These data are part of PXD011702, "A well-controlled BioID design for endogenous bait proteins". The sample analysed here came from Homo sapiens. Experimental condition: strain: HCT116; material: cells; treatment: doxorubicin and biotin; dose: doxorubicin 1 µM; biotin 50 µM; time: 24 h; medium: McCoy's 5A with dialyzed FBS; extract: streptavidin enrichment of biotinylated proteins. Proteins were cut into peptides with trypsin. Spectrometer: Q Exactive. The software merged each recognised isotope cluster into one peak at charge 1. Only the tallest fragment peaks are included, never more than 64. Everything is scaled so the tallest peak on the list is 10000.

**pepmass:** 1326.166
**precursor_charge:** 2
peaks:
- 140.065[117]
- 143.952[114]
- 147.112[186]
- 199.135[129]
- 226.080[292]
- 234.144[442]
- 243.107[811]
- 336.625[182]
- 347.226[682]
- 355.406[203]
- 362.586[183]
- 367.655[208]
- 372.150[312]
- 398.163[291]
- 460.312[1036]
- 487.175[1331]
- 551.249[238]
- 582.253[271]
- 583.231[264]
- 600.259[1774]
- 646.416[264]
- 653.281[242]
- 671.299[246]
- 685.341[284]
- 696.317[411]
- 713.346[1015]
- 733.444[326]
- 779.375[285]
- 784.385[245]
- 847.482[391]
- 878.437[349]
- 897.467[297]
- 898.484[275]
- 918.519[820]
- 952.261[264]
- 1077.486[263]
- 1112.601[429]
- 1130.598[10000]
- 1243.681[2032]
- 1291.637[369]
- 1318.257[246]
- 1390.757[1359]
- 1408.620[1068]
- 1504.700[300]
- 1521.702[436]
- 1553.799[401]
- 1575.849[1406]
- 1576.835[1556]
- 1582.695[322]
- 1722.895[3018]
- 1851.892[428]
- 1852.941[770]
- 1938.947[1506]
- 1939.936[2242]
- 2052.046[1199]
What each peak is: 147.11 -> y1 | 226.08 -> b2-NH3 | 234.14 -> y2 | 243.11 -> b2 | 347.23 -> y3 | 372.15 -> b3 | 398.16 -> PDAN internal | 460.31 -> y4 | 487.18 -> b4 | 582.25 -> b5-H2O | 583.23 -> b5-NH3 | 600.26 -> b5 | 646.42 -> y6 | 696.32 -> b6-NH3 | 713.35 -> b6 | 733.44 -> y7 | 847.48 -> y8 | 918.52 -> y9 | 1112.60 -> y11-H2O | 1130.60 -> y11 | 1243.68 -> y12 | 1390.76 -> y13 | 1408.62 -> b12 | 1504.70 -> b13-NH3 | 1521.70 -> b13 | 1722.90 -> y16 | 1938.95 -> y18 | 1939.94 -> y18 iso1 | 2052.05 -> y19
Peptide: NQEDLLSEFGQFLPDANSSVLLSK (almost certain, 99%)
Modified residues: none
Formula: C117H183N29O41
Monoisotopic mass: 2650.3126 Da
Intensity explained: 78%
Protein: Paired amphipathic helix protein Sin3a (SIN3A, Q96ST3)
Protein's organism: Homo sapiens
Observed mass: 2650.317 Da
Residues the ladder does not order: N1-Q2, S7-E8, F9-Q11, P14-D15, S19-V20